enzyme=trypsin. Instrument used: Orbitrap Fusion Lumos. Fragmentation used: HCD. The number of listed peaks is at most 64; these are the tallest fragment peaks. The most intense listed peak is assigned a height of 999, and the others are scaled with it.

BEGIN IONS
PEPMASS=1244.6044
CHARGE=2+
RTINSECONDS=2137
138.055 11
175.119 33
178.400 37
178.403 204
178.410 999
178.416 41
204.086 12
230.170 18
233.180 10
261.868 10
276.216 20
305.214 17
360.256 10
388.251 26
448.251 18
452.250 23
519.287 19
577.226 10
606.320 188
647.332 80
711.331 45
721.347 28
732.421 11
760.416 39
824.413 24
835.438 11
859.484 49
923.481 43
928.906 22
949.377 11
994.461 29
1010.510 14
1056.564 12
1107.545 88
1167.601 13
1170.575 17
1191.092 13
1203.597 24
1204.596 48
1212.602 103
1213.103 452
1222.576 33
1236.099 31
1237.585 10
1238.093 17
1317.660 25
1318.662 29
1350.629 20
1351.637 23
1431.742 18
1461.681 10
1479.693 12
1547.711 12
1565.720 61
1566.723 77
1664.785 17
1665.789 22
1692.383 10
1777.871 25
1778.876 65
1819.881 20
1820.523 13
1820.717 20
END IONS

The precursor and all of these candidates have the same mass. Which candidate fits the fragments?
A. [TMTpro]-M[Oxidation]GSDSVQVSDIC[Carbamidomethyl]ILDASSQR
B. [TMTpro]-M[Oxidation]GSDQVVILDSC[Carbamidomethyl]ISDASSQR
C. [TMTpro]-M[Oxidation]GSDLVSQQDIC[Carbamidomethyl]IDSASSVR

C
The b and y ion matches total 4 for A, 4 for B and 17 for C.

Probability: 0.99
Fragment ions:
175.12 → y1
305.21 → intact tag
448.25 → y4
452.25 → b1
519.29 → y5
606.32 → y6
647.33 → b4-CH4SO
711.33 → b4
721.35 → y7
760.42 → b5-CH4SO
824.41 → b5
859.48 → b6-CH4SO
923.48 → b6
994.46 → y9
1010.51 → b7
1107.55 → y10
1212.60 → precursor-CH4SO²⁺
1222.58 → y11
1236.10 → precursor-NH3²⁺
1317.66 → b10-CH4SO
1318.66 → b10-CH4SO M+1
1350.63 → y12
1351.64 → y12 M+1
1547.71 → y14-H2O
1565.72 → y14
1566.72 → y14 M+1
1664.79 → y15
1665.79 → y15 M+1
1777.87 → y16